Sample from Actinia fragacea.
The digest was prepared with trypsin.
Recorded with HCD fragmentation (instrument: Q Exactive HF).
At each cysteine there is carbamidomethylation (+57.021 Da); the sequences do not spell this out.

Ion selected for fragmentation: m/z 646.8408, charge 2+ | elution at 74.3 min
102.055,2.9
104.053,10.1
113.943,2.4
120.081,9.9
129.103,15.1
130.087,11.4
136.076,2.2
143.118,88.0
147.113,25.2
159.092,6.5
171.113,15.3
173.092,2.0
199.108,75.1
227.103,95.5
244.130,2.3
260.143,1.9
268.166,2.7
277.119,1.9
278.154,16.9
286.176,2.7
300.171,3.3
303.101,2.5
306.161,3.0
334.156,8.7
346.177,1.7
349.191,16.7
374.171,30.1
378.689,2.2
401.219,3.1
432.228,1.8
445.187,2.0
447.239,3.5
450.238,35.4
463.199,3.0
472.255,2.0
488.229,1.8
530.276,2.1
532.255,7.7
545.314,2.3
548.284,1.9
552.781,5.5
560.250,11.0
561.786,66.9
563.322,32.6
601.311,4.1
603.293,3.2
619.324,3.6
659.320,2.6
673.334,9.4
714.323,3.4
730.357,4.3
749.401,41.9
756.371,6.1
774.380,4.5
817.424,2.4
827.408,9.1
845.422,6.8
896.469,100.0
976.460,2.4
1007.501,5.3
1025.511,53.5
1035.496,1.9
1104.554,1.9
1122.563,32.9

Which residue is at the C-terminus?
Lysine, K.

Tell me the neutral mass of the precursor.
First m/z − 1.00728, then × 2: 1291.667 Da.

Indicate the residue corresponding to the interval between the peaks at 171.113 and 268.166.
Subtraction gives 97.053, which matches the residue mass of proline (P) (97.053).

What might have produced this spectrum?
GIPEFWLTAMK
Probability correct: 99%

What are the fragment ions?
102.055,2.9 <immonium E>
104.053,10.1 <immonium M>
113.943,2.4 <?>
120.081,9.9 <immonium F>
129.103,15.1 <y1-H2O>
130.087,11.4 <y1-NH3>
136.076,2.2 <?>
143.118,88.0 <a2>
147.113,25.2 <y1>
159.092,6.5 <immonium W>
171.113,15.3 <b2>
173.092,2.0 <int. TA>
199.108,75.1 <int. PE-CO>
227.103,95.5 <int. PE>
244.130,2.3 <?>
260.143,1.9 <y2-H2O>
268.166,2.7 <b3>
277.119,1.9 <int. EF>
278.154,16.9 <y2>
286.176,2.7 <int. LTA>
300.171,3.3 <int. WL>
303.101,2.5 <?>
306.161,3.0 <int. FW-CO>
334.156,8.7 <int. FW>
346.177,1.7 <?>
349.191,16.7 <y3>
374.171,30.1 <int. PEF>
378.689,2.2 <?>
401.219,3.1 <int. WLT>
432.228,1.8 <y4-H2O>
445.187,2.0 <int. EFW-H2O>
447.239,3.5 <int. FWL>
450.238,35.4 <y4>
463.199,3.0 <int. EFW>
472.255,2.0 <int. WLTA>
488.229,1.8 <?>
530.276,2.1 <?>
532.255,7.7 <?>
545.314,2.3 <y5-H2O>
548.284,1.9 <int. FWLT>
552.781,5.5 <y9-H2O++>
560.250,11.0 <int. PEFW>
561.786,66.9 <y9++>
563.322,32.6 <y5>
601.311,4.1 <?>
603.293,3.2 <?>
619.324,3.6 <?>
659.320,2.6 <?>
673.334,9.4 <int. PEFWL>
714.323,3.4 <?>
730.357,4.3 <b6>
749.401,41.9 <y6>
756.371,6.1 <?>
774.380,4.5 <int. PEFWLT>
817.424,2.4 <?>
827.408,9.1 <?>
845.422,6.8 <?>
896.469,100.0 <y7>
976.460,2.4 <?>
1007.501,5.3 <y8-H2O>
1025.511,53.5 <y8>
1035.496,1.9 <?>
1104.554,1.9 <y9-H2O>
1122.563,32.9 <y9>

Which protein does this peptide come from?
Nucleosome assembly protein 1-like 1 (LOC116308635, A0A6P8J4J7, Actinia tenebrosa), residues 178 to 188.

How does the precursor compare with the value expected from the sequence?
The deviation from the calculated m/z of 646.8390 is +2.8 ppm.

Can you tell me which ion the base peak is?
m/z 896.469 represents y7, namely the last 7 residues (FWLTAMK), charge 1+.